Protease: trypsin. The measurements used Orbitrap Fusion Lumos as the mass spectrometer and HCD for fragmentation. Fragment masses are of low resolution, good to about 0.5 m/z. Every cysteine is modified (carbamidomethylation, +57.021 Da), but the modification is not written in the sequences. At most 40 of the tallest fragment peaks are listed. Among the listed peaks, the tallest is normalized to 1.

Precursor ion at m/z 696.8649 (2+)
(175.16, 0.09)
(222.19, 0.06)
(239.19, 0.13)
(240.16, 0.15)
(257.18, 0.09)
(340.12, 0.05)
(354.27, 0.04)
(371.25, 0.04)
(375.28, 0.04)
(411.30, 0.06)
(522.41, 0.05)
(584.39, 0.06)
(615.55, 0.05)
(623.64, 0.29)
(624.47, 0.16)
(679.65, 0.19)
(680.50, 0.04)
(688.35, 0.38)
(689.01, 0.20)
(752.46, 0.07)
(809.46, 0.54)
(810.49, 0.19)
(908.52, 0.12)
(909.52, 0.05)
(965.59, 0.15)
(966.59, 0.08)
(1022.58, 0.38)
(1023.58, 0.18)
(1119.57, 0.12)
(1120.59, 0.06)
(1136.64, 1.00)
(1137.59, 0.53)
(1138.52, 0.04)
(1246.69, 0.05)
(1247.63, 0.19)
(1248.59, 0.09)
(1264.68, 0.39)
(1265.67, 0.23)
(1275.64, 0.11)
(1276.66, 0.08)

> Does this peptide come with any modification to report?
No.

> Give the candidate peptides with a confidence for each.
KQNGGVGETFTVR
Conf.: 99%

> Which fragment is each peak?
y11+ (1136.64); y7+ (809.46); y11+ iso1 (1137.59); y12+ (1264.68); y10+ (1022.58); y12+ iso1 (1265.67); y12-NH3+ (1247.63); y7+ iso1 (810.49); y10+ iso1 (1023.58); y9+ (965.59); b2-NH3+ (240.16); b2-H2O+ (239.19); b11+ (1119.57); y8+ (908.52); y12-NH3+ iso1 (1248.59); y1+ (175.16); b2+ (257.18); y9+ iso1 (966.59); b6+ (584.39); b4-NH3+ (411.30); b11+ iso1 (1120.59); y8+ iso1 (909.52); y4+ (522.41); y12-H2O+ (1246.69); y3+ (375.28); b3-NH3+ (354.27); b3+ (371.25)

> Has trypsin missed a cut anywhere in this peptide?
1: after K1.

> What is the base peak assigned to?
m/z 1136.64 is y11+: the last 11 residues (NGGVGETFTVR), charge 1+.

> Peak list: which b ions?
b2, b3, b6 and b11.